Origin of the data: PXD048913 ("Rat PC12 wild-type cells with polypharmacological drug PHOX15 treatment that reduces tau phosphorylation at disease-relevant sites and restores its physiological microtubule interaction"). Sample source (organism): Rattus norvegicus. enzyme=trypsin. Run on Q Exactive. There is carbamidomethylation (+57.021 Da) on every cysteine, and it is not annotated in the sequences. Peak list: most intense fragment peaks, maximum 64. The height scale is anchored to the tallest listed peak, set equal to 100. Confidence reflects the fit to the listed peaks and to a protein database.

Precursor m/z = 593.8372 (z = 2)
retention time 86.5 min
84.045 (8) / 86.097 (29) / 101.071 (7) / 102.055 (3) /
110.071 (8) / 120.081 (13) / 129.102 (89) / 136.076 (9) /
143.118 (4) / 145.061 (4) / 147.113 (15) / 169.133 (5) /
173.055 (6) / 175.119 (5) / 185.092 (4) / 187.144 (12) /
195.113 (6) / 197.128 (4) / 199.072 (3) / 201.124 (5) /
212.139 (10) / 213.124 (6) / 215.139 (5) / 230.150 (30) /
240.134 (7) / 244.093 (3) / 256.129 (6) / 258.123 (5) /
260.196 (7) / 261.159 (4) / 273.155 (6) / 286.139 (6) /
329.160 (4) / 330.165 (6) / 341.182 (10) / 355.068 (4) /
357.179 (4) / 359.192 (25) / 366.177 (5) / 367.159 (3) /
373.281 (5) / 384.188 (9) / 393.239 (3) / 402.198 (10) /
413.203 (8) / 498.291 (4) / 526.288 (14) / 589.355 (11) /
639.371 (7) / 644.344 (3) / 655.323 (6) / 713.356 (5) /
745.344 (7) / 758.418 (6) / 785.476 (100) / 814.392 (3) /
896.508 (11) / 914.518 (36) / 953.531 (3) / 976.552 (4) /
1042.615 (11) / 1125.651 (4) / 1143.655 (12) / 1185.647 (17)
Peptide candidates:
* [+43.0058]-TKEPVSELLK (0.80)
Observed mass: 1185.660 Da
Fragment annotation:
* 147.11 = y_1+ +K
* 260.20 = y_2+ +L
* 373.28 = y_3+ +L
* 589.36 = y_5+ +SE
* 785.48 = y_7+ +PV
* 393.24 = y_7++
* 914.52 = y_8+ +E
* 1042.62 = y_9+ +K
* 145.06 = b_1+ +[+43.0058]-T
* 273.16 = b_2+ +K
* 402.20 = b_3+ +E
* 814.39 = b_7+
* 129.10 = y_1-H2O+
* 896.51 = y_8-H2O+
* 256.13 = b_2-NH3+
* 384.19 = b_3-H2O+
* 330.17 = SEL internal
* 413.20 = EPVS internal
* 526.29 = PVSEL internal
* 639.37 = PVSELL internal
* 84.05 = immonium E-H2O
* 86.10 = immonium L/I
* 102.06 = immonium E